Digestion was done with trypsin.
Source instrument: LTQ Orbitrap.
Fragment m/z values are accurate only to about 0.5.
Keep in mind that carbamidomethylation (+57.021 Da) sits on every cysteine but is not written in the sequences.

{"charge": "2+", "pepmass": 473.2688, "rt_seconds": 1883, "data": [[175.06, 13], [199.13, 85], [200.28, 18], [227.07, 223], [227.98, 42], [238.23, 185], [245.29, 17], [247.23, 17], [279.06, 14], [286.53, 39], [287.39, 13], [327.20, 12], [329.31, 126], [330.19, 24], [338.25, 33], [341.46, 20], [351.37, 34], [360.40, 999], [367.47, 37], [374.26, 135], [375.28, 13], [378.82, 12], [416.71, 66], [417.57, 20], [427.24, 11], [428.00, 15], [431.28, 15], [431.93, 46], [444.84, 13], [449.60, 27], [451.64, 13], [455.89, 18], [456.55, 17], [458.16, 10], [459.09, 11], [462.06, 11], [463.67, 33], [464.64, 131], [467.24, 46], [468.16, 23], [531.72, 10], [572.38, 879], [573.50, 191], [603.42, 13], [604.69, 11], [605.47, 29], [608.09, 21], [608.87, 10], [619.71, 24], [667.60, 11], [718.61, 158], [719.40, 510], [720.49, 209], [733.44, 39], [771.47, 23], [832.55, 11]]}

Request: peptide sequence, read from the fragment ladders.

Precursor m/z 473.2688 at 2+ works out to 944.523 Da neutral mass.

The y-ion series, read from the C-terminus, with a start of 19.018 (water plus a proton):
y2 338.25: +319.23 = a gap (could be R + Y, in either order)
y4 572.38: +234.13 = a gap (could be A + Y, or F + S, or H + P, or M(+15.99) + S, in either order)
y5 719.40: +147.02 = F
Subtract the last y ion from the whole peptide (MH+): 226.13 = a gap (could be E + P, or L/I + L/I, in either order)

b series from the N-terminal end, starting value H+ (1.007):
b2 227.07: +226.06 = a gap (could be E + P, or L/I + L/I, in either order)
b3 374.26: +147.19 = F
b? 771.47: +397.21 = a gap, not read here
Delta (MH+ - H2O - last b): 156.05 = R

The complement of y 338.25 lies 163.18 from b 771.47: Y

These steps get as far as [226.06]F[234.13]YR, leaving the gaps open.

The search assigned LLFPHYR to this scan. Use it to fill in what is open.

LL accounts for the 226.06 gap (calc. 226.168).
PH accounts for the 234.13 gap (calc. 234.112).
Whole peptide: calculated 944.523 Da, measured 944.523.

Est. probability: 98%
Marked peaks: a2 199.13 | b2 227.07 | y2 338.25 | y5^2 360.40 | b3 374.26 | b3 iso1 375.28 | y6^2 416.71 | y4 572.38 | y4 iso1 573.50 | y5 719.40 | y5 iso1 720.49 | b6 771.47